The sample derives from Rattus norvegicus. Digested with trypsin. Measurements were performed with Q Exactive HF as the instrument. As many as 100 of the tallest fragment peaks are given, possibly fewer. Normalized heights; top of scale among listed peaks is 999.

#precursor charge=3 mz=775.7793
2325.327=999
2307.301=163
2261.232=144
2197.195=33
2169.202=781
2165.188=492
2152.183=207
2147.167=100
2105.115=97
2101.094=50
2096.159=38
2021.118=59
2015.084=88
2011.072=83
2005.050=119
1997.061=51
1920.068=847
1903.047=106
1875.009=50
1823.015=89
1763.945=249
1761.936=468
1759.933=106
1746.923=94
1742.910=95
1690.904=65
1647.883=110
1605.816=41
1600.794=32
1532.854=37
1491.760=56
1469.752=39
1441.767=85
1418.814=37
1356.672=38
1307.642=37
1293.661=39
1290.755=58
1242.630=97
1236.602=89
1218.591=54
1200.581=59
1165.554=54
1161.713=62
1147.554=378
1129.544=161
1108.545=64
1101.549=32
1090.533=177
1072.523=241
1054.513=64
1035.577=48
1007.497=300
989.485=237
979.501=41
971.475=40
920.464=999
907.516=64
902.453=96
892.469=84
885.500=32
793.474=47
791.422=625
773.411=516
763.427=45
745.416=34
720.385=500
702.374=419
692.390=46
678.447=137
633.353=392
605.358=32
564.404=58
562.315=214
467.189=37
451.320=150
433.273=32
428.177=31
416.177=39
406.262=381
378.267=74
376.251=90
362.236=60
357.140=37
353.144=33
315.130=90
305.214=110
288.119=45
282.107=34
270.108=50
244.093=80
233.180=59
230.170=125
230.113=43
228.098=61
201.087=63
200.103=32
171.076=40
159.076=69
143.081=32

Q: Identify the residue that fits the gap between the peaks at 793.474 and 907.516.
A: Spacing 114.042 -> asparagine (N), residue mass 114.043.

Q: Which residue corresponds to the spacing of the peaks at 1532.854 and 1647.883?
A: Between the peaks lies a gap of 115.029, matching aspartate (D), for which the residue mass is 115.027.

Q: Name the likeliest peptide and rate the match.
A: {"(+304.21)-TPPK(+304.21)EEQNDNLK(+304.21)": 0.99}

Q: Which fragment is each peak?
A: y1+ +K(+304.21) at 451.320 | y2+ +L at 564.404 | y3+ +N at 678.447 | y4+ +D at 793.474 | y5+ +N at 907.516 | y6+ +Q at 1035.577 | y8+ +EE at 1293.661 | y10+ +PK(+304.21) at 1823.015 | y11+ +P at 1920.068 | b1+ +(+304.21)-T at 406.262 | b5+ at 1161.713 | b6+ +E at 1290.755 | b7+ +Q at 1418.814 | b8+ +N at 1532.854 | b9+ +D at 1647.883 | b10+ +N at 1761.936 | b11+ +L at 1875.009 | y11-NH3+ at 1903.047 | a1+ at 378.267 | precursor+ at 2325.327 | cleaved tag at 305.214

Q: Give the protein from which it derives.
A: Protein odr-4 homolog (Odr4, A0A8I6AVP7), residues 47 to 58.

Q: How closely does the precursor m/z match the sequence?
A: With a calculated m/z of 775.7792, the error comes to +0.1 ppm.